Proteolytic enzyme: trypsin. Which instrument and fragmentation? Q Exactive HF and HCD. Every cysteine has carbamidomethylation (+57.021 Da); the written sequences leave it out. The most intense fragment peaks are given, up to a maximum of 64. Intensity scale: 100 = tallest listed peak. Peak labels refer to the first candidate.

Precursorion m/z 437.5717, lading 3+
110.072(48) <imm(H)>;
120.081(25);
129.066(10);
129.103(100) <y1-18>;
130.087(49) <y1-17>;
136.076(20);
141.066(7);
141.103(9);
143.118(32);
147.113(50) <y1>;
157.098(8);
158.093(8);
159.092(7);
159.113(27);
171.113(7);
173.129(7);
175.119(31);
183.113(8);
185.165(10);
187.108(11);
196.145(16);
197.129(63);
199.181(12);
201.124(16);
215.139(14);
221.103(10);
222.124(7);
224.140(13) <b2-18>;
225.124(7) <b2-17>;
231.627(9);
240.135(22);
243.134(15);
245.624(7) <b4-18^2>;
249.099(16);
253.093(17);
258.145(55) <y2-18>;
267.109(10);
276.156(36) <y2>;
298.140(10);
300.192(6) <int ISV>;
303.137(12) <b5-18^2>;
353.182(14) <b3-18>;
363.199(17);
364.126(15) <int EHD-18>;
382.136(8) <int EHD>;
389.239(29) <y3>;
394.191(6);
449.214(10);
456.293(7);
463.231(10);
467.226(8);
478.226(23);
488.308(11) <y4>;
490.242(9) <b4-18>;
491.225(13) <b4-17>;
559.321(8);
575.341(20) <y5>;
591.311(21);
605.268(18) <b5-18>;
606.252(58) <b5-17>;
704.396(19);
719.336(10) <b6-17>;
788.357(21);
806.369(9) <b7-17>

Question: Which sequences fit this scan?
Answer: {"QLEHDISVIEK": "almost certain"}

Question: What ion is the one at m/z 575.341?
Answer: The peak at m/z 575.341 is y5: the last 5 residues (SVIEK), charge 1+.

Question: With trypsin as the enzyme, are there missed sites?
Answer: No.